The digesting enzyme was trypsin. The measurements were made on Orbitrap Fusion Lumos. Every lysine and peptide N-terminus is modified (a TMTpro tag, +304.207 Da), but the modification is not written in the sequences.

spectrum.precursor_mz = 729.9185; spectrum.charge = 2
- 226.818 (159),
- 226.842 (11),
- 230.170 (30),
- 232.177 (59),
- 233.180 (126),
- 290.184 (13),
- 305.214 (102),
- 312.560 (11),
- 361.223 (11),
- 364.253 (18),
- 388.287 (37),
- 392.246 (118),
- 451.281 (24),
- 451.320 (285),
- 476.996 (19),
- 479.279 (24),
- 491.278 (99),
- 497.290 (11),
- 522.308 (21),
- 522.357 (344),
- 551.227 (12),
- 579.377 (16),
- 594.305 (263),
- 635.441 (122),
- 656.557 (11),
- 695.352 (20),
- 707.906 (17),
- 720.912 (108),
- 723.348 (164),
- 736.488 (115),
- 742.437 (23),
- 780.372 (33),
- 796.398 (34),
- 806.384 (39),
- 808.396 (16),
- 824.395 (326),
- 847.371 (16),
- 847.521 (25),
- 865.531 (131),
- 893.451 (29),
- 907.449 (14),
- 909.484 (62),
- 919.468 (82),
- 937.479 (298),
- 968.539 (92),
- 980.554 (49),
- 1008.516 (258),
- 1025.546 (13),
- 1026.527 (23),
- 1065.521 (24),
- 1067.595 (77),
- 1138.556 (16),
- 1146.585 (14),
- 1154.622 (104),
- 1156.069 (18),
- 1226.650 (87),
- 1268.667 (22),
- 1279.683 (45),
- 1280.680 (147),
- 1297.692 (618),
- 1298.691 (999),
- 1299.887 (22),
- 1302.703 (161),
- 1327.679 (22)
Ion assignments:
  451.320 y_1 +K
  522.357 y_2 +A
  635.441 y_3 +I
  736.488 y_4 +T
  865.531 y_5 +E
  980.554 y_6 +D
  1067.595 y_7 +S
  392.246 b_1 +S
  479.279 b_2 +S
  594.305 b_3 +D
  723.348 b_4 +E
  824.395 b_5 +T
  937.479 b_6 +I
  1008.516 b_7 +A
  847.521 y_5-H2O
  806.384 b_5-H2O
  919.468 b_6-H2O
  364.253 a_1
  451.281 a_2
  695.352 a_4
  796.398 a_5
  909.484 a_6
  720.912 p-H2O++
  305.214 cleaved tag
Best match: SSDETIAK - 99%
Calculated mass: 1457.8223 Da; Matched intensity: 49%; Neutral mass: 1457.822 Da